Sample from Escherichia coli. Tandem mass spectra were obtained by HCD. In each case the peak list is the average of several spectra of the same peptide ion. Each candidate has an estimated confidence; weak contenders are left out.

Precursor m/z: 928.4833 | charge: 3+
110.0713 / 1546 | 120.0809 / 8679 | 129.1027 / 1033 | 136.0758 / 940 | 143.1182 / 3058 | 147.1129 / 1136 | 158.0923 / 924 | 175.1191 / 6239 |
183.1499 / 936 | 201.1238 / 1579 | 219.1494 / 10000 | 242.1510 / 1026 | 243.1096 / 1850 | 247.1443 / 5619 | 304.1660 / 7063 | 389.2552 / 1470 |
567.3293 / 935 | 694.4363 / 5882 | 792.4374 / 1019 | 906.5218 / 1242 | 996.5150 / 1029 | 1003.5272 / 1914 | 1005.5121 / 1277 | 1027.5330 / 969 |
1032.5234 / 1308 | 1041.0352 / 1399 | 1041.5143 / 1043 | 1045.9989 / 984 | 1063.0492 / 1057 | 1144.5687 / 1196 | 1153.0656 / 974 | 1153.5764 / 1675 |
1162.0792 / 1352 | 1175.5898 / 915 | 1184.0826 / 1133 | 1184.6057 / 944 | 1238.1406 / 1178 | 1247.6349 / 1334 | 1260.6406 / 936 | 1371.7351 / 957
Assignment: FVGINQAGQVALLQTQGNPDGHVILR + a potassium ion in place of a proton (+37.956 Da) (site open) (probable, 90%)
Protein: Phospho-2-dehydro-3-deoxyheptonate aldolase, Tyr-sensitive (aroF, P00888) | Position in protein: 210-235
What each peak is: y(1) +R at 175.1191, y(6) at 694.4363, y(19)^2+ at 1027.5330, y(20)^2+ +A at 1063.0492, b(2) +FV at 247.1443, b(3) +G at 304.1660, y(1)-NH3 at 158.0923, y(22)-NH3^2+ at 1175.5898, y(24)-NH3^2+ at 1260.6406, a(2) at 219.1494, int(LQ) at 242.1510, int(NQ) at 243.1096, immonium H at 110.0713, immonium F at 120.0809